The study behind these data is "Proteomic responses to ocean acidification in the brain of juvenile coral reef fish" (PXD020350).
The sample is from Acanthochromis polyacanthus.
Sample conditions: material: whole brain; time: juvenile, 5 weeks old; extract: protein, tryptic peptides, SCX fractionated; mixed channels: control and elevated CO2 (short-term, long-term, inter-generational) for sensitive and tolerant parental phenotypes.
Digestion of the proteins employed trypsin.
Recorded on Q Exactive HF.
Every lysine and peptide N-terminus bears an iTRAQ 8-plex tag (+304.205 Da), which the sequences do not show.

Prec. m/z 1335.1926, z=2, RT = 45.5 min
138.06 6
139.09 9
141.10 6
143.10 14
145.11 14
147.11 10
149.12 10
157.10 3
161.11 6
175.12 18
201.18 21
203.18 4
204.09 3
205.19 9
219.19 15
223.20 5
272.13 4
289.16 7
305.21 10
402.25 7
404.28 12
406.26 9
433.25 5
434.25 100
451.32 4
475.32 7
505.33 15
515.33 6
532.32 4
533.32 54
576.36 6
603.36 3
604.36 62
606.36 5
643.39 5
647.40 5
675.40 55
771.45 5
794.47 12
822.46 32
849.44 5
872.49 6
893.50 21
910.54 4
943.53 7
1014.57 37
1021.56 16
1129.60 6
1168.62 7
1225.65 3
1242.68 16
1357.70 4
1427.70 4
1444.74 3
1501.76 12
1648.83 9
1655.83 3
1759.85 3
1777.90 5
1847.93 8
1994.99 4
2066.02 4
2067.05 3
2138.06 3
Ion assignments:
175.12	y1
272.13	y2-NH3
289.16	y2
402.25	y3
406.26	a1
434.25	b1
505.33	a2
515.33	y4
533.32	b2
576.36	a3
604.36	b3
643.39	y5
647.40	a4
675.40	b4
771.45	y6
794.47	a5
822.46	b5
872.49	y7
893.50	b6
943.53	y8
1014.57	y9
1021.56	b7
1129.60	y10
1168.62	b8
1225.65	b9
1242.68	y11
1357.70	y12
1427.70	b11
1444.74	y13
1501.76	y14
1648.83	y15
1655.83	b13
1759.85	y16-NH3
1847.93	y17
1994.99	y18
2066.02	y19
Assignment: EVAAFAQFGSDLDAATQQLLNR - firm, 99%
PTMs: only the fixed ones; Chemical formula: C110[13C]7H185N32[15N]O38; Precursor error: -2.1 ppm; Cleavages seen: 21 of 21; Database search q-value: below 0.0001; Neutral mass: 2668.371 Da; Order not shown by the fragments: none